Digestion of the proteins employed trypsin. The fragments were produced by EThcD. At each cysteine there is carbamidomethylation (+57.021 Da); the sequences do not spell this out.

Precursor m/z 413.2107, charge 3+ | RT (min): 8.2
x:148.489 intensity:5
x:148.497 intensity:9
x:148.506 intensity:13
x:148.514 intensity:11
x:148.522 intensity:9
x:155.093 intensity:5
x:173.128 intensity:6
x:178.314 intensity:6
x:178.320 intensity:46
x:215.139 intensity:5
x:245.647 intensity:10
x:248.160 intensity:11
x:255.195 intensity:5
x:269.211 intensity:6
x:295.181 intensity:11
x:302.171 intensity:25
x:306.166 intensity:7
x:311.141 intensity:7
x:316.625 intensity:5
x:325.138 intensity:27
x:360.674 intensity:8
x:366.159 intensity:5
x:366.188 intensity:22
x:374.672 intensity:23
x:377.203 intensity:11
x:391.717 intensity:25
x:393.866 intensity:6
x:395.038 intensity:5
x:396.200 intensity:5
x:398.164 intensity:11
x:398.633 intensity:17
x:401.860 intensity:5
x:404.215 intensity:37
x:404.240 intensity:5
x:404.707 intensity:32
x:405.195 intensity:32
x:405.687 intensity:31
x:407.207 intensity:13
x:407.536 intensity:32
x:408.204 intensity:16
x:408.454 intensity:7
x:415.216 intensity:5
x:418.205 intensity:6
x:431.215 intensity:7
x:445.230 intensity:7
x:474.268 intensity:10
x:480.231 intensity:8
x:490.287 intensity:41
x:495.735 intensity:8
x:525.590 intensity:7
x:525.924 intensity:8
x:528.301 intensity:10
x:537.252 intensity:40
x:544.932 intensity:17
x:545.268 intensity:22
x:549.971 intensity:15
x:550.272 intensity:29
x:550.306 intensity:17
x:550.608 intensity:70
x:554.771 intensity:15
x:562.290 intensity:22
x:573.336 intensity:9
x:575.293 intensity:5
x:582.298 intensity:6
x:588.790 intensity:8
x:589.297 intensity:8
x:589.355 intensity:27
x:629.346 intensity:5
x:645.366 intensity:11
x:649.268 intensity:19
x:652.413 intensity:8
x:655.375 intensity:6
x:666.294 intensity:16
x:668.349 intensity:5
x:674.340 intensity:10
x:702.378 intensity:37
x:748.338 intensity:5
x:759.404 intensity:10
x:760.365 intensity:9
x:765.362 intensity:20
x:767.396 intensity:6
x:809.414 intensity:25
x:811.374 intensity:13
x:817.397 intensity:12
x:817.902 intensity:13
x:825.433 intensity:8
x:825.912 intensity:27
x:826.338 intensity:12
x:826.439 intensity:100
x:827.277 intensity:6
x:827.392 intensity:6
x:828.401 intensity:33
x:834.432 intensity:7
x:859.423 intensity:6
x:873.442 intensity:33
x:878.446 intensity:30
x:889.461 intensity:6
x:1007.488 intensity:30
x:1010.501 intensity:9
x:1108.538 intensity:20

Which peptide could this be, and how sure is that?
NPHNGEVIETK (99%)

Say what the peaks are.
245.647,y4++
248.160,y2
295.181,y5++
316.625,b6-NH3++
325.138,b6++
366.159,b7-NH3++
366.188,c3
374.672,b7++
377.203,y3
407.207,precursor-H2O+++
407.536,precursor-NH3+++
431.215,b8++
445.230,y8++
474.268,z4
480.231,c4
490.287,y4
495.735,b9++
537.252,c5
554.771,c10++
562.290,y10++
573.336,z5
589.355,y5
649.268,b6
666.294,c6
702.378,z6
748.338,b7
759.404,z7
765.362,c7
873.442,z8
878.446,c8
889.461,y8
1007.488,c9
1010.501,z9
1108.538,c10